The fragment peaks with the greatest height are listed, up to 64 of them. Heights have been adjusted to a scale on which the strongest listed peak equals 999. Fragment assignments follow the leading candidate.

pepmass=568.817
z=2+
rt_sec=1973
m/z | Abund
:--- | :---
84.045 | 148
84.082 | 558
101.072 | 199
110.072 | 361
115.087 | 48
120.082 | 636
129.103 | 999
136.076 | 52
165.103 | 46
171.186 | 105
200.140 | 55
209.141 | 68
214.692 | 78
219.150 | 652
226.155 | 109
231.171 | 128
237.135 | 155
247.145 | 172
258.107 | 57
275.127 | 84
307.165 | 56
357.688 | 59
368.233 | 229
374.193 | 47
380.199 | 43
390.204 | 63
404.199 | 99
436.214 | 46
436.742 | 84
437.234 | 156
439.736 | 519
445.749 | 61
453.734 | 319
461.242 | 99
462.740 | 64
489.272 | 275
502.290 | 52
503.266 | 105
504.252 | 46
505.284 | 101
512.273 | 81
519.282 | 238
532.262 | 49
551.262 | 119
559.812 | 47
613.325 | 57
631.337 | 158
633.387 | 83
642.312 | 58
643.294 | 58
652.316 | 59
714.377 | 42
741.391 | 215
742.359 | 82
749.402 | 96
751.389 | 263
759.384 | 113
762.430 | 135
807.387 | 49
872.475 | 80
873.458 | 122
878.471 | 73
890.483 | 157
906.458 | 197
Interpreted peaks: y2 +VI 231.171, y3 +H 368.233, y4 +H 505.284, y5 +K 633.387, y6 +E 762.430, y7 +Q 890.483, y7++ 445.749, y8++ +F 519.282, b2 +VF 247.145, b4 +QE 504.252, b7 +KHH 906.458, b7++ 453.734, b8++ +V 503.266, y7-H2O 872.475, y7-NH3 873.458, y7-H2O++ 436.742, y7-NH3++ 437.234, b6-H2O 751.389, a2 219.150, a7 878.471, p-H2O++ 559.812, int HV-CO 209.141, int HV 237.135, int QE 258.107, int HH 275.127, int HHV 374.193, int KHHV 502.290, int EKHH 532.262, immonium E-H2O 84.045, immonium K-NH3 84.082, immonium Q 101.072, immonium H 110.072, immonium F 120.082
Candidate: VFQEKHHVI
Confidence: very strong, 99%
Runners-up: n/a
Modifications: none
Elemental formula: C53H81N15O13
Share of listed intensity explained: 59%
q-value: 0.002
Order taken from the database: none

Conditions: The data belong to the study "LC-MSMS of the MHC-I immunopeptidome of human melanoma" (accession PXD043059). Sample species: Homo sapiens. The sample: extract: MHC class I immunoprecipitated peptides. A protease was not used on the sample before the peptides were measured. The measurements were made on orbitrap.